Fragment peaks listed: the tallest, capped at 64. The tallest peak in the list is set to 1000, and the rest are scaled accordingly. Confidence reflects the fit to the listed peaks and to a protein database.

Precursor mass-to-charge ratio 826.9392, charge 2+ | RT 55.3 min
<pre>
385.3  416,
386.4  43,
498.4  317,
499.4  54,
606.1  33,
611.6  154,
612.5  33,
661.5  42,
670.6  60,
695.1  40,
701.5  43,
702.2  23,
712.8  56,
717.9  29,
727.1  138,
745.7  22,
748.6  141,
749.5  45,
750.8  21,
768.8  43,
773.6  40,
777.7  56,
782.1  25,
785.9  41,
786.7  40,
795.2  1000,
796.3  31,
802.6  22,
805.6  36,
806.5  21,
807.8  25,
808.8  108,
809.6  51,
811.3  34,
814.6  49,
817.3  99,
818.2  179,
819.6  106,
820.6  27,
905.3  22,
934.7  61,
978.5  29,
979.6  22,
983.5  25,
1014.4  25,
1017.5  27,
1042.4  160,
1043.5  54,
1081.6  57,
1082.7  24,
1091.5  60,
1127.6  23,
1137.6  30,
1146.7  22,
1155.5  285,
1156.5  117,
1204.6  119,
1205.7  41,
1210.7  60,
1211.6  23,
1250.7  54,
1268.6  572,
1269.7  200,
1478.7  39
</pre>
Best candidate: VTLEEM[Oxidation]DAHLLPLR
Probability: 0.99
Chemical formula: C72H121N19O23S; Monoisotopic mass: 1651.8603 Da; Backbone bonds with an ion: 10 of 13; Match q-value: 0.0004; Source protein: NADH dehydrogenase [ubiquinone] 1 beta subcomplex subunit 7 (A0A8W8MWI7); Location: 45-58
Peak identities: 385.3 -> y3, 386.4 -> y3 13C, 498.4 -> y4, 499.4 -> y4 13C, 606.1 -> y10++, 611.6 -> y5, 612.5 -> y5 13C, 670.6 -> y11++, 701.5 -> b6-H2O, 727.1 -> y12++, 748.6 -> y6, 749.5 -> y6 13C, 802.6 -> y7-NH3, 818.2 -> p-H2O++, 819.6 -> y7, 820.6 -> y7 13C, 934.7 -> y8, 1042.4 -> b9, 1043.5 -> b9 13C, 1081.6 -> y9, 1082.7 -> y9 13C, 1127.6 -> a10, 1137.6 -> b10-H2O, 1155.5 -> b10, 1156.5 -> b10 13C, 1210.7 -> y10, 1211.6 -> y10 13C, 1250.7 -> b11-H2O, 1268.6 -> b11, 1269.7 -> b11 13C

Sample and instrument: Material from Magallana gigas was analysed. Sample details: material: gill mitochondria. Enzyme: trypsin. Peptide fragmentation: CID. Fragments were measured at unit resolution, so match them within 0.5 m/z.